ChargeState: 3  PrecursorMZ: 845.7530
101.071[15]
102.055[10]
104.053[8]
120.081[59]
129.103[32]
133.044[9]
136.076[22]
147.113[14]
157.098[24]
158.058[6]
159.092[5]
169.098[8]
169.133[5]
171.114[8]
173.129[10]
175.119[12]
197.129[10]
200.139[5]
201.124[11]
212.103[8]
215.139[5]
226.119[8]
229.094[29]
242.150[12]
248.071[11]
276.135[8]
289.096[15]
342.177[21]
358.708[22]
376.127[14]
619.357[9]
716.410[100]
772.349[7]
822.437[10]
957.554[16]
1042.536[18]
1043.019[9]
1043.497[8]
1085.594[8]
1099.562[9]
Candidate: [+43.0058]-LSC[+57.0215]QPMLSLDDFQLQPPVTFR, probability 90%
PTMs: carbamylation on the N-terminus and carbamidomethylation on C3
Precursor mass error: +2.9 ppm
Matched intensity: 66%
Source protein: Nucleoplasmin-3 (NPM3, O75607)
Residues: 103-123
Taxon: Homo sapiens
Peaks accounted for: 175.119 is y1 | 619.357 is y5 | 716.410 is y6 | 358.708 is y6(2+) | 957.554 is y8 | 157.098 is b1 | 226.119 is b2-18 | 129.103 is a1 | 169.133 is internal-PV-28 | 173.129 is internal-LS-28 | 197.129 is internal-PV | 201.124 is internal-LS | 242.150 is internal-QL | 248.071 is internal-SC[+57.0215] | 276.135 is internal-FQ | 289.096 is internal-C[+57.0215]Q | 376.127 is internal-SC[+57.0215]Q | 101.071 is imm Q | 104.053 is imm M | 120.081 is imm F | 133.044 is imm C(cam)

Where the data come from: Organism: Homo sapiens. The sample: material: cell line; strain: TOV112D. Proteolysis was carried out with trypsin. Ion dissociation was performed by HCD.